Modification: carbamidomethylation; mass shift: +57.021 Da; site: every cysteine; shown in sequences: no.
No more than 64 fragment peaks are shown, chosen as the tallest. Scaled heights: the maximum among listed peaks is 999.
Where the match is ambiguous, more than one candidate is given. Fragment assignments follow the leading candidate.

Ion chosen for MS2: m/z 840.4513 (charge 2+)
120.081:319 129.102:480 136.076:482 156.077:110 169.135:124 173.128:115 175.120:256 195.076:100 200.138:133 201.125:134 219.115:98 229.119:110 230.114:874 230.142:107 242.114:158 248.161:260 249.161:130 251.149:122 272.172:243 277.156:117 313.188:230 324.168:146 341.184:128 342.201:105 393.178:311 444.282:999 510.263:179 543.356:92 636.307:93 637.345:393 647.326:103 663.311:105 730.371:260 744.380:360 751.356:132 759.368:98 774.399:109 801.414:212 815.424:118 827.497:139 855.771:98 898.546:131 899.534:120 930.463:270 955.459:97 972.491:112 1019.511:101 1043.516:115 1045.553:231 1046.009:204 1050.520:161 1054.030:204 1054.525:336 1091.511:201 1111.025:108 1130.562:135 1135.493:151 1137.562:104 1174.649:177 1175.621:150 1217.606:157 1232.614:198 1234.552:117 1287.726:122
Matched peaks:
248.161  y2 +TK
444.282  y4 +PV
543.356  y5 +V
827.497  y8 +GNI
898.546  y9 +A
1174.649  y11 +EF
1287.726  y12 +L
230.114  b2 +TQ
393.178  b3 +Y
1137.562  b10
129.102  y1-H2O
120.081  imm(F)
136.076  imm(Y)
ID: TQYLEFAGNIVPVTK
Confidence in the match: almost certain, 99%
Calculated monoisotopic mass: 1678.8930 Da
Error: -3.0 ppm
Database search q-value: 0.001

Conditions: Cleavage enzyme: trypsin. The experiment used Q Exactive HF as its mass spectrometer.